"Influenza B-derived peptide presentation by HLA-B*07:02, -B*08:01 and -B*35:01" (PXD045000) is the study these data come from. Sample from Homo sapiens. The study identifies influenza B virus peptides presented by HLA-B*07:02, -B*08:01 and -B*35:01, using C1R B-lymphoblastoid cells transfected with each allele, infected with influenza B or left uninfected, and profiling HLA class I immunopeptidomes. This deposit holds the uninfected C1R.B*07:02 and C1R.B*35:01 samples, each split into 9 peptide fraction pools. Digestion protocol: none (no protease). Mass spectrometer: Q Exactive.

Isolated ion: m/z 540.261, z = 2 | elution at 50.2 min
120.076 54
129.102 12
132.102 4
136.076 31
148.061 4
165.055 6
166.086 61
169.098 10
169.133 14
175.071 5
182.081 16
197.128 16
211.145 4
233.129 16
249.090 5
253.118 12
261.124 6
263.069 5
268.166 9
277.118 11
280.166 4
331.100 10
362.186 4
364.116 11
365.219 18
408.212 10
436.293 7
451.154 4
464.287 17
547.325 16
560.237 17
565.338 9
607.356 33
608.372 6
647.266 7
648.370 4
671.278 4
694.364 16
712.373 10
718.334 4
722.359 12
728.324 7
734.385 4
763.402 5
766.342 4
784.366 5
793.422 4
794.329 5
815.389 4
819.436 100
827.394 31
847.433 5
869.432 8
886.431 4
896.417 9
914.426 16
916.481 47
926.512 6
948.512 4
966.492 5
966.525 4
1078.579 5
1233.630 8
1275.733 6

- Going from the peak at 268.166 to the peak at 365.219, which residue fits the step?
  They sit 97.053 apart, and that matches proline (P) (residue mass 97.053).

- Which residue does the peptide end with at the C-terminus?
  Phenylalanine, i.e. F.

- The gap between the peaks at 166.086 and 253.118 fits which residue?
  It works out to 87.032, which fits serine (S) (residue mass 87.032).

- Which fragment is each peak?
  166.086 [y(1)], 253.118 [y(2)], 197.128 [b(2)], 268.166 [b(3)], 365.219 [b(4)], 464.287 [b(5)], 565.338 [b(6)], 712.373 [b(7)], 827.394 [b(8)], 914.426 [b(9)], 547.325 [b(6)-H2O], 648.370 [b(7)-CH4SO], 694.364 [b(7)-H2O], 763.402 [b(8)-CH4SO], 896.417 [b(9)-H2O], 169.133 [a(2)], 436.293 [a(5)], 886.431 [a(9)], 364.116 [int TM[+15.9949]D], 560.237 [int PVTM[+15.9949]D], 647.266 [int PVTM[+15.9949]DS]

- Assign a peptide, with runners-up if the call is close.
  VPAPVTM[+15.9949]DSF (95%)

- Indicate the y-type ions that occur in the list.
  y1 and y2.

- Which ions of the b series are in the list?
  b2, b3, b4, b5, b6, b7, b8 and b9.

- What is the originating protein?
  Nucleoplasmin-3 (NPM3, O75607), residues 28 to 37.